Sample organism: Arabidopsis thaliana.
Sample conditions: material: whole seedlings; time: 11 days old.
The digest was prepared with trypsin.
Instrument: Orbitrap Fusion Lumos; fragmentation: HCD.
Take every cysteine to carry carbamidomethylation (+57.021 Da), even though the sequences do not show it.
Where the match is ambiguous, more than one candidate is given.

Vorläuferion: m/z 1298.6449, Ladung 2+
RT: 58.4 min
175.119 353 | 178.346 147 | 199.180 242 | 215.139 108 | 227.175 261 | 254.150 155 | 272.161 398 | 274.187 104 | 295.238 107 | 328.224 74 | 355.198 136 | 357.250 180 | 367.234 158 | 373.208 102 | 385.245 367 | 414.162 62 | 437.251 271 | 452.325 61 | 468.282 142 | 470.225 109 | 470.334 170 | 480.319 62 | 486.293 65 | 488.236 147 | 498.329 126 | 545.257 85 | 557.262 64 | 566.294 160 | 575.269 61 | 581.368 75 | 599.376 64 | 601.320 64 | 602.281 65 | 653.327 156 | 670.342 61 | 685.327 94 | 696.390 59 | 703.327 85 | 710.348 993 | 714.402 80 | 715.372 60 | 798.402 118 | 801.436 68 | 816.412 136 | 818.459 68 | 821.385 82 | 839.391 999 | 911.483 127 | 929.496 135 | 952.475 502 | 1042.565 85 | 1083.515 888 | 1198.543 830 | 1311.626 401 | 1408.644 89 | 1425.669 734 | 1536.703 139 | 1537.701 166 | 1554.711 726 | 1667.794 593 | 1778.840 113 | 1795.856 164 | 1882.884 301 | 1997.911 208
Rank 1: ILTGLTDSQLENLDMIEGSEYVR
Assignment confidence: high
Calculated mass: 2595.2738 Da | Error: +0.6 ppm | Share of listed intensity explained: 86% | Cleavages seen: 21 of 22 | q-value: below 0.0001 | Order taken from the database: none
What each peak is: {"175.12": "y1+", "199.18": "a2+", "215.14": "internal-LT", "227.18": "b2+", "254.15": "internal-LTG-H2O", "272.16": "internal-LTG", "274.19": "y2+", "328.22": "b3+", "357.25": "a4+", "367.23": "b4-H2O+", "373.21": "internal-TGLT", "385.25": "b4+", "437.25": "y3+", "470.33": "a5+", "480.32": "b5-H2O+", "498.33": "b5+", "566.29": "y4+", "581.37": "b6-H2O+", "599.38": "b6+", "653.33": "y5+", "696.39": "b7-H2O+", "710.35": "y6+", "714.40": "b7+", "801.44": "b8+", "821.39": "y7-H2O+", "839.39": "y7+", "911.48": "b9-H2O+", "929.50": "b9+", "952.48": "y8+", "1083.52": "y9+", "1198.54": "y10+", "1311.63": "y11+", "1408.64": "y12-NH3+", "1425.67": "y12+", "1536.70": "y13-H2O+", "1537.70": "y13-H2O+ isotope", "1554.71": "y13+", "1667.79": "y14+", "1778.84": "y15-NH3+", "1795.86": "y15+", "1882.88": "y16+", "1997.91": "y17+"}